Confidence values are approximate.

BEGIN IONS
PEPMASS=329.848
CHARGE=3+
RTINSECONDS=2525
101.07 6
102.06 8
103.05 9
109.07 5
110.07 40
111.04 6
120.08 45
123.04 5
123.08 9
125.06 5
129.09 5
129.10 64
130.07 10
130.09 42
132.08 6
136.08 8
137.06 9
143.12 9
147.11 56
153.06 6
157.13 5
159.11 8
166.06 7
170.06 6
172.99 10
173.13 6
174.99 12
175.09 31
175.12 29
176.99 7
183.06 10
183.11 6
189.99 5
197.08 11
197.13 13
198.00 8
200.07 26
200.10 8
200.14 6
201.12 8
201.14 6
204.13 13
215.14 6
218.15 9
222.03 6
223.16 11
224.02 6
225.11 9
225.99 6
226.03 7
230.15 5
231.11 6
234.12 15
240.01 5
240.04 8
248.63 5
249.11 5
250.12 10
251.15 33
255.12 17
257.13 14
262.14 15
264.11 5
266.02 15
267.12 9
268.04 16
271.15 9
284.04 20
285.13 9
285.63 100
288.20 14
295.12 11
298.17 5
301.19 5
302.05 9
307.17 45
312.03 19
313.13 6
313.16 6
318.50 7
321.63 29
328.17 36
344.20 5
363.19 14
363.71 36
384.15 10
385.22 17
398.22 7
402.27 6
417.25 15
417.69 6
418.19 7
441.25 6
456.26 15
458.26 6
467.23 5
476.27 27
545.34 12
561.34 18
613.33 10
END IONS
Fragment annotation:
147.11,y1
262.14,y2
363.19,y3
476.27,y4
613.33,y5
307.17,y5^2
363.71,y6^2
129.10,y1-H2O
130.09,y1-NH3
458.26,y4-H2O
298.17,y5-H2O^2
234.12,a2
398.22,internal-FLH
110.07,imm H
120.08,imm F
Sequences that fit:
#1 NFLHLTDK (prob. 0.99)
Modifications: none; Elemental formula: C45H70N12O13; Calculated monoisotopic mass: 986.5185 Da; Measured neutral mass: 986.522 Da

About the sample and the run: Sampled organism(s): Homo sapiens. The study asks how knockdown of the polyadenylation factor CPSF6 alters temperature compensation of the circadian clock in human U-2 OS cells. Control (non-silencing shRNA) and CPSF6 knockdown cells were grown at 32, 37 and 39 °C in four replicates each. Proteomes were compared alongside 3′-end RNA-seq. Conditions of this sample: strain: U-2 OS; material: cells. enzyme=trypsin. The mass spectrometer used was Q Exactive HF, with HCD as the fragmentation method.